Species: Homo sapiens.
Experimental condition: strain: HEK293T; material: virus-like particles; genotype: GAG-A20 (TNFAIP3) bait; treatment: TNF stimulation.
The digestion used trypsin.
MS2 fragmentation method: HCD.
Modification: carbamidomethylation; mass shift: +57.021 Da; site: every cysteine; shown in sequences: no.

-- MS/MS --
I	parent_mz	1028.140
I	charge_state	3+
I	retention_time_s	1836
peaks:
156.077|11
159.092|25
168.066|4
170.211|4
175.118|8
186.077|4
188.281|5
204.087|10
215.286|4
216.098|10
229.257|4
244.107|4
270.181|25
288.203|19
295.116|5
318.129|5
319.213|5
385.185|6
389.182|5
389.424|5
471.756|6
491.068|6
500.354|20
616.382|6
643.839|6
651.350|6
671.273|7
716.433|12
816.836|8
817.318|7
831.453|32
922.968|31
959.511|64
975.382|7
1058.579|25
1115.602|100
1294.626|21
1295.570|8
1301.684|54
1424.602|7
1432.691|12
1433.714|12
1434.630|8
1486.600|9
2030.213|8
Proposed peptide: TNGDGNCLMHATSQYMWGVQDTDLVLR (probable, 90%)
Modifications: only the fixed ones
Chemical formula: C129H200N38O44S3
Cleavages seen: 10 of 26
From protein: Tumor necrosis factor alpha-induced protein 3 (TNFAIP3, P21580)
Position in protein: 97-123
Organism: Homo sapiens
Observed mass: 3081.398 Da
Stretches of unproven order: T1-N2, G3-M16, T22-D23, L24-V25
Peak identities: y1 +R at 175.12, y2 +L at 288.20, y4 +LV at 500.35, y6 +TD at 716.43, y7 +D at 831.45, y8 +Q at 959.51, y9 +V at 1058.58, y10 +G at 1115.60, y11 +W at 1301.68, y11++ at 651.35, b2 +TN at 216.10, b13-H2O++ at 671.27, b15-H2O++ at 816.84, b15-NH3++ at 817.32, b17-H2O++ at 975.38, internal WG at 244.11, internal MW at 318.13, imm(W) at 159.09